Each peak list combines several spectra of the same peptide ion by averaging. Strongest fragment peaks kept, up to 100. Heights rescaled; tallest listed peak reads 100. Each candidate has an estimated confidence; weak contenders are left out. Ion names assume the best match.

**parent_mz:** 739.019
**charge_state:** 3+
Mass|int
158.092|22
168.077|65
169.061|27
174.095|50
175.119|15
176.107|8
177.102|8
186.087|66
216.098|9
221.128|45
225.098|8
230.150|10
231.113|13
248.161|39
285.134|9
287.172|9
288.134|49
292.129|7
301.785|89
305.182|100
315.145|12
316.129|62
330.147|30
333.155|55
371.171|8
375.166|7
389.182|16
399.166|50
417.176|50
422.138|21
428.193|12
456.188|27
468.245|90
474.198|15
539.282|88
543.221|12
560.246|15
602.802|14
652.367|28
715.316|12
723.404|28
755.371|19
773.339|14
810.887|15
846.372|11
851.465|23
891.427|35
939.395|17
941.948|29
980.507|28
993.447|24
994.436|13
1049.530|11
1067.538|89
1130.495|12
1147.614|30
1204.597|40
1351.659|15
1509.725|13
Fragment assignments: y2 248.161, y3 305.182, y4 468.245, y5 539.282, y6 652.367, y7 723.404, y8 851.465, y9 980.507, y10 1067.538, y11 1204.597, y11++ 602.802, y12 1351.659, y14 1509.725, y14++ 755.371, y17++ 891.427, y18++ 941.948, b2 186.087, b3 333.155, y2-H2O 230.150, y3-H2O 287.172, y10-H2O 1049.530, y15-NH3++ 810.887, b2-H2O 168.077, b2-NH3 169.061, b3-H2O 315.145, b3-NH3 316.129, b4-NH3 417.176, b5-NH3 474.198, b6-H2O 560.246, b9-H2O 846.372, b10-H2O 993.447, b11-H2O 1130.495, b15-H2O++ 773.339, a2 158.092, internal SQ 216.098, internal HS 225.098, internal FH 285.134, internal AYG 292.129, internal GSQG 330.147, b10-H2O M+1 994.436
Top candidate: QGFTGSQGTFHSEQAIAYGTK (confidence 99%)
Elemental formula: C97H143N27O33 | Calculated monoisotopic mass: 2214.0342 Da | Bond coverage: 15 of 20 | Protein match: Succinate--CoA ligase [ADP-forming] subunit alpha (sucD, P0AGE9)

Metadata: Organism(s): Escherichia coli. Spectra were acquired by HCD fragmentation.